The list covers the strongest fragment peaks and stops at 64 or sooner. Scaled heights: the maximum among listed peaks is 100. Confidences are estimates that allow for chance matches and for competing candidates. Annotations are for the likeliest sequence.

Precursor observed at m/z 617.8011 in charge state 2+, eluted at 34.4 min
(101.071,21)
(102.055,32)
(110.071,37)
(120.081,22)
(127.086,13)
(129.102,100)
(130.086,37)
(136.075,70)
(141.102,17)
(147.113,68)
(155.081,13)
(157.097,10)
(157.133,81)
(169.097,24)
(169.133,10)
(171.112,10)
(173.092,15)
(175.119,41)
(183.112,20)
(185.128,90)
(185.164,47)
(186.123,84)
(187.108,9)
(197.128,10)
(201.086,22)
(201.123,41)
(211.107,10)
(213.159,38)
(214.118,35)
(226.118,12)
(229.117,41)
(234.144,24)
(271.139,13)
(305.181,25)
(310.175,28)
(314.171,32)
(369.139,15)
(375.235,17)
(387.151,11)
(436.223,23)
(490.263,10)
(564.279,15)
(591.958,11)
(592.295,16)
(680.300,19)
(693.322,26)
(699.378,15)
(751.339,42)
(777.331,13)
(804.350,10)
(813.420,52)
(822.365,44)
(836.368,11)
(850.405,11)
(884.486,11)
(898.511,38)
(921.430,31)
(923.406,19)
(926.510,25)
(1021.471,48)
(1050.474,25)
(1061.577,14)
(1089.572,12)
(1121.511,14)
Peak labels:
ion	m/z
y1 +K	147.113
y2 +S	234.144
y3 +A	305.181
y4 +M	436.223
y5 +Q	564.279
y6 +E	693.322
y7 +E	822.365
y8 +V	921.430
y9 +E	1050.474
y10 +A	1121.511
b2 +LA	185.128
b3 +E	314.171
y1-18	129.102
y1-17	130.086
y7-18	804.350
a2	157.133
int. EEQ-18	369.139
int. EEQ	387.151
Q immonium	101.071
E immonium	102.055
Call: LAEVEEQMASK
Confidence: confident
PTMs: none; Elemental formula: C51H87N13O20S; Error: -2.8 ppm; Intensity explained: 40%; Bond coverage: 10 of 10; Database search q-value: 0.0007; Taxon: Drosophila melanogaster; Observed mass: 1233.588 Da; Order not shown by the fragments: none

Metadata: The sample is from Drosophila melanogaster. The sample was digested using trypsin. MS/MS on Q Exactive, fragmentation by HCD.